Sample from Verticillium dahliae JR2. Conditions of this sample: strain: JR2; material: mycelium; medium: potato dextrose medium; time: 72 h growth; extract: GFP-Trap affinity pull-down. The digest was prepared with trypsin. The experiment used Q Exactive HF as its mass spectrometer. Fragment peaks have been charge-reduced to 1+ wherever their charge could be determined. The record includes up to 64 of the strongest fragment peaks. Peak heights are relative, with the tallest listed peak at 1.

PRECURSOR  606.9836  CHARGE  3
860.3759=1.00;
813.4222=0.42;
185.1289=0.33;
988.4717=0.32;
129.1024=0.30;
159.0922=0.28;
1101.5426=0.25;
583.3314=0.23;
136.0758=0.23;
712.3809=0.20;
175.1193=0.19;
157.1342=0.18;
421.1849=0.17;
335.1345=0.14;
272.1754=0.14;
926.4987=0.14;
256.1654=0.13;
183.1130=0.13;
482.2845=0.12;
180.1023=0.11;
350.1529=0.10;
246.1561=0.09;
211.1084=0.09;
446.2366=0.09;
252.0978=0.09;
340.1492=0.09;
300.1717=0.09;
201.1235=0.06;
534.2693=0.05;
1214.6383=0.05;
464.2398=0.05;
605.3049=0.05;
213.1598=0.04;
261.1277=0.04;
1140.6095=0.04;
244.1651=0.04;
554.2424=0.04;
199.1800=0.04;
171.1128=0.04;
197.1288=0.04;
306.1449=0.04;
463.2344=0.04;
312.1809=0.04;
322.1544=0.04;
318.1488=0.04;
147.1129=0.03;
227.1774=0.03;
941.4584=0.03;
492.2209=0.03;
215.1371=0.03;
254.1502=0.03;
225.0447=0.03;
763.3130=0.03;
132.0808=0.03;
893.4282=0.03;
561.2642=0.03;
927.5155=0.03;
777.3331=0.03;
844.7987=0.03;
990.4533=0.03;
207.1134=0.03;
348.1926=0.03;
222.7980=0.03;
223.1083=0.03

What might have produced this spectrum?
IAAYWLIKPSDDAEAR (99%)

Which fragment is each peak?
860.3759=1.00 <y8>;
813.4222=0.42 <?>;
185.1289=0.33 <b2>;
988.4717=0.32 <y9>;
129.1024=0.30 <?>;
159.0922=0.28 <W immonium>;
1101.5426=0.25 <?>;
583.3314=0.23 <?>;
136.0758=0.23 <Y immonium>;
712.3809=0.20 <?>;
175.1193=0.19 <y1>;
157.1342=0.18 <a2>;
421.1849=0.17 <int AYW>;
335.1345=0.14 <?>;
272.1754=0.14 <int WL-28>;
926.4987=0.14 <?>;
256.1654=0.13 <b3>;
183.1130=0.13 <?>;
482.2845=0.12 <?>;
180.1023=0.11 <?>;
350.1529=0.10 <int YW>;
246.1561=0.09 <y2>;
211.1084=0.09 <?>;
446.2366=0.09 <y4>;
252.0978=0.09 <?>;
340.1492=0.09 <?>;
300.1717=0.09 <int WL>;
201.1235=0.06 <?>;
534.2693=0.05 <int AYWL>;
1214.6383=0.05 <y11>;
464.2398=0.05 <?>;
605.3049=0.05 <b5>;
213.1598=0.04 <?>;
261.1277=0.04 <?>;
1140.6095=0.04 <?>;
244.1651=0.04 <?>;
554.2424=0.04 <?>;
199.1800=0.04 <int LI-28>;
171.1128=0.04 <?>;
197.1288=0.04 <?>;
306.1449=0.04 <int AAY>;
463.2344=0.04 <int YWL>;
312.1809=0.04 <?>;
322.1544=0.04 <int YW-28>;
318.1488=0.04 <?>;
147.1129=0.03 <?>;
227.1774=0.03 <int LI>;
941.4584=0.03 <?>;
492.2209=0.03 <int AAYW>;
215.1371=0.03 <?>;
254.1502=0.03 <?>;
225.0447=0.03 <?>;
763.3130=0.03 <?>;
132.0808=0.03 <?>;
893.4282=0.03 <?>;
561.2642=0.03 <y5>;
927.5155=0.03 <?>;
777.3331=0.03 <?>;
844.7987=0.03 <?>;
990.4533=0.03 <?>;
207.1134=0.03 <?>;
348.1926=0.03 <?>;
222.7980=0.03 <?>;
223.1083=0.03 <?>

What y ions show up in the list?
y1, y2, y4, y5, y8, y9 and y11.

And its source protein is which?
Amidohydrolase 3 domain-containing protein (BJF96_g3281, A0AA44WLK9), residues 258 to 273 (shared; other genes: 1).

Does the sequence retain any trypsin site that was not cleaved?
Zero missed sites.

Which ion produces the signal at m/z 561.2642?
m/z 561.2642: y5, the last 5 residues (DAEAR), charge 1+.